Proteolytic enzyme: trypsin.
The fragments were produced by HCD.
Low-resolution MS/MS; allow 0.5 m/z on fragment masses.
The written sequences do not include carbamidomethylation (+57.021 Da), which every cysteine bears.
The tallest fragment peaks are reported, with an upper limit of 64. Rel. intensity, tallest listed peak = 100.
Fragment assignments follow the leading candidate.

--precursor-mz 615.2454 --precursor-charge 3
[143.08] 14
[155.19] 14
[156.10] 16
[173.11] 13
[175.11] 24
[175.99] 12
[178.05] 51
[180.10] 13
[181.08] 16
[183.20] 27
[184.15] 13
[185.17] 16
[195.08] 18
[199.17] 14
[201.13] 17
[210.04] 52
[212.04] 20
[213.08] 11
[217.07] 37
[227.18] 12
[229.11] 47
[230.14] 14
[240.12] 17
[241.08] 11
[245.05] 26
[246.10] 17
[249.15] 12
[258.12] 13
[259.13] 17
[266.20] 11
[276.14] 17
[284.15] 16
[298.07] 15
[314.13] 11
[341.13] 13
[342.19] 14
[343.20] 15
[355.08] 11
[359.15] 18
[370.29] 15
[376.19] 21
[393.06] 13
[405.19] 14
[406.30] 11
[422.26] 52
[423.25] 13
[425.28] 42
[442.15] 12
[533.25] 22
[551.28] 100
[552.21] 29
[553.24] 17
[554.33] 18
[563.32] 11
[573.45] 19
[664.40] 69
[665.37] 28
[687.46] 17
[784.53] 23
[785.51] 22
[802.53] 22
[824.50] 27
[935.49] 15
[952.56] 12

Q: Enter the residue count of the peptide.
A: Peptide length = 14 residues.

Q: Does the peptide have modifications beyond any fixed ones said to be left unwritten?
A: No modification to report.

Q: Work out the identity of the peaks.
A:
175.11  y1
201.13  a2
229.11  b2
359.15  b3-NH3
376.19  b3
405.19  y3-NH3
422.26  y3
423.25  y3 isotope
533.25  y4-H2O
551.28  y4
552.21  y4 isotope
664.40  y5
665.37  y5 isotope
824.50  y6

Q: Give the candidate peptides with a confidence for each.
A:
#1 NNFEEEEQCLESCR | very high

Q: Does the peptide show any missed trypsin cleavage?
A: No, none.

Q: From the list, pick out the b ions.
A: b2 and b3.

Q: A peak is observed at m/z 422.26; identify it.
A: Peak at m/z 422.26, assigned y3: the last 3 residues (SCR), charge 1+.